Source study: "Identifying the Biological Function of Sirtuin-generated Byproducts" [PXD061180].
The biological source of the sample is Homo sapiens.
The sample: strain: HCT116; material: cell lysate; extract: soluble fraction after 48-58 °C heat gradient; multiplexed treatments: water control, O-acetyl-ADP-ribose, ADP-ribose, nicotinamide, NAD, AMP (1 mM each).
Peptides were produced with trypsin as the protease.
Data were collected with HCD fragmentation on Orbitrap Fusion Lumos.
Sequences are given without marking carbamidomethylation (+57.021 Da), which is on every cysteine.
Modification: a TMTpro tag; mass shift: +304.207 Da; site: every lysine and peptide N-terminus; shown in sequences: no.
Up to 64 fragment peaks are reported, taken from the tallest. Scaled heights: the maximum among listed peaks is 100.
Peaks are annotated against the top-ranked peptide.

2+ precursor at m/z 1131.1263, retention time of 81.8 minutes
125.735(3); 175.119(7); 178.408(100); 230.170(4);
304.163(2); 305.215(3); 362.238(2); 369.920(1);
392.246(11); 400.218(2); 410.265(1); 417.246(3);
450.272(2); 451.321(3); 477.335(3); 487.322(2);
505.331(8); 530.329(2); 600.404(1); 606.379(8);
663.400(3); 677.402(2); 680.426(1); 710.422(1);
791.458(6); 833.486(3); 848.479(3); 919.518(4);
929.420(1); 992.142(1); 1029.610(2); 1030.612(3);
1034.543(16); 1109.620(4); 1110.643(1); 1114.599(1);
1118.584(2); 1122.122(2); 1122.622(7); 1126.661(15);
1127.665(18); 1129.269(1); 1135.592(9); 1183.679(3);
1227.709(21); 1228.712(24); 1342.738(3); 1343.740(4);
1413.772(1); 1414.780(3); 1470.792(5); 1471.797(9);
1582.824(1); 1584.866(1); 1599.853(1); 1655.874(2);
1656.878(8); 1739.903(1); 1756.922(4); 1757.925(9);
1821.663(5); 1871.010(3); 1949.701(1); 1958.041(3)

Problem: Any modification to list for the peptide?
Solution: No, nothing to report.

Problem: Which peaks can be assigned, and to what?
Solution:
* 175.119 = y1
* 304.163 = y2
* 417.246 = y3
* 530.329 = y4
* 677.402 = y5
* 833.486 = y7
* 1029.610 = y9
* 1126.661 = y10
* 1227.709 = y11
* 1342.738 = y12
* 1413.772 = y13
* 1470.792 = y14
* 1655.874 = y16
* 1756.922 = y17
* 392.246 = b1
* 505.331 = b2
* 606.379 = b3
* 663.400 = b4
* 791.458 = b5
* 848.479 = b6
* 919.518 = b7
* 1034.543 = b8
* 1135.592 = b9
* 1584.866 = b14
* 400.218 = y3-NH3
* 1739.903 = y17-NH3
* 487.322 = b2-H2O
* 477.335 = a2
* 1122.122 = precursor-H2O(2+)
* 1122.622 = precursor-NH3(2+)
* 450.272 = internal PPVGV
* 305.215 = cleaved tag
* 1030.612 = y9 13C
* 1127.665 = y10 13C
* 1228.712 = y11 13C
* 1343.740 = y12 13C
* 1471.797 = y14 13C

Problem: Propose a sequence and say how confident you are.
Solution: SITGQGADTPPVGVFIIER (confidence 99%)